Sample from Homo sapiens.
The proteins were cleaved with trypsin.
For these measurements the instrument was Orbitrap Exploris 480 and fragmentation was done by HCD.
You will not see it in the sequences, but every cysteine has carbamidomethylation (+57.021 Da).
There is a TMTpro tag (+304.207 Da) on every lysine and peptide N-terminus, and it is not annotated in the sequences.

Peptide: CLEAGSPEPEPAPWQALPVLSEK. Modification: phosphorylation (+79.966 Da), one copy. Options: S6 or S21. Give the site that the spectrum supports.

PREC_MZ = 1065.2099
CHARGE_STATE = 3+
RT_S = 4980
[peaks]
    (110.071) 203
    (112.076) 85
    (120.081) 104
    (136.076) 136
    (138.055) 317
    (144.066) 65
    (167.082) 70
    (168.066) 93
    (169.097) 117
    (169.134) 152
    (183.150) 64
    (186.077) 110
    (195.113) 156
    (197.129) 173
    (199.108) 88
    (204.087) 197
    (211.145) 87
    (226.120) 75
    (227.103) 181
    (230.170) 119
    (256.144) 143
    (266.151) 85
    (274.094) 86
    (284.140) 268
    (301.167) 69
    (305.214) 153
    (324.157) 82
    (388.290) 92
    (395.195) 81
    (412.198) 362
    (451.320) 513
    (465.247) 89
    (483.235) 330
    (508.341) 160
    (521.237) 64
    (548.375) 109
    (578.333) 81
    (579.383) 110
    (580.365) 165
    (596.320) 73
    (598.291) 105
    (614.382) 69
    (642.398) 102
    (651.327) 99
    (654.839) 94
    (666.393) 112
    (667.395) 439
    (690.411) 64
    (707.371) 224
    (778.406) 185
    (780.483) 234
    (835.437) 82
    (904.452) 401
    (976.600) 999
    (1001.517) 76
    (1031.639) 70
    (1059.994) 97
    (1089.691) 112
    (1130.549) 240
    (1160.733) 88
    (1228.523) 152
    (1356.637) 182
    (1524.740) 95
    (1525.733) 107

S6 is the modified position, so the peptide reads CLEAGS(+79.97)PEPEPAPWQALPVLSEK. Agreement with y(3) at 667.395, y(4) at 780.483 and y(6) at 976.600 is found for S6 but not for S21.

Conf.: high, 99%
Peak identities: y(1) 451.320; y(2) 580.365; y(3) 667.395; y(4) 780.483; y(6) 976.600; y(7) 1089.691; y(8) 1160.733; b(1) 465.247; b(2) 578.333; b(3) 707.371; b(4) 778.406; b(5) 835.437; b(8) 1228.523; b(6)-H3PO4 904.452; b(7)-H3PO4 1001.517; b(8)-H3PO4 1130.549; b(10)-H3PO4 1356.637; b(12)-H3PO4 1524.740; internal PA 169.097; internal PV-CO 169.134; internal LP-CO 183.150; internal PV 197.129; internal PE-CO 199.108; internal LP 211.145; internal PE 227.103; internal PW-CO 256.144; internal PAP 266.151; internal PW 284.140; internal PEP 324.157; internal PEPA 395.195; internal PWQ 412.198; internal APWQ 483.235; internal PWQAL 596.320; internal PAPWQA 651.327; whole tag 305.214; b(12)-H3PO4 13C 1525.733